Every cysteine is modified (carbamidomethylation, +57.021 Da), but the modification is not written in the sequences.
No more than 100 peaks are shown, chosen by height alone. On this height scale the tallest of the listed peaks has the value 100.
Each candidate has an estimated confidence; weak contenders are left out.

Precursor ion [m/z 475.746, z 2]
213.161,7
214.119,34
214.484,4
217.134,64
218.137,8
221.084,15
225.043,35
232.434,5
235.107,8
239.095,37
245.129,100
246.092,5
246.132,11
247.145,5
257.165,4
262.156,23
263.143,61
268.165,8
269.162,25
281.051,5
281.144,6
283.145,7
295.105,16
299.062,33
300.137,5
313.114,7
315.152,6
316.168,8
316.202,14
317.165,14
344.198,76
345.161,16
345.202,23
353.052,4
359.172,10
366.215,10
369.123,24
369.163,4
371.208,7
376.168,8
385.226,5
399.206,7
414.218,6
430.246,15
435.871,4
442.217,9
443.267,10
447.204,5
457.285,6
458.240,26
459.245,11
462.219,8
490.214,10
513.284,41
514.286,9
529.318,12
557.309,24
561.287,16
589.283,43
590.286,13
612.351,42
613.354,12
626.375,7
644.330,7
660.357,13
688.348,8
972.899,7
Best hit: VGGMPFVLM
Confidence: 98%
Mods: none
Molecular formula: C44H71N9O10S2
Calculated monoisotopic mass: 949.4765 Da
Matched intensity: 21%
Cleavages seen: 5 of 8
Measured neutral mass: 949.477 Da
Termini: one end was not made by the enzyme
Ions assigned: 263.143 = y2, 589.283 = b6, 214.119 = b3, 345.161 = b4, 561.287 = a6, 317.165 = a4, 660.357 = a7, 590.286 = b6 isotope, 442.217 = b5, 688.348 = b7, 414.218 = a5

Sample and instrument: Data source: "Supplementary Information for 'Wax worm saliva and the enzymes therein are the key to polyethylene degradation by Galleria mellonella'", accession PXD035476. The material is from Galleria mellonella. Conditions of this sample: material: saliva; time: larva; medium: beeswax. Protease for the digest: trypsin. Mass spectrometer: Q Exactive HF.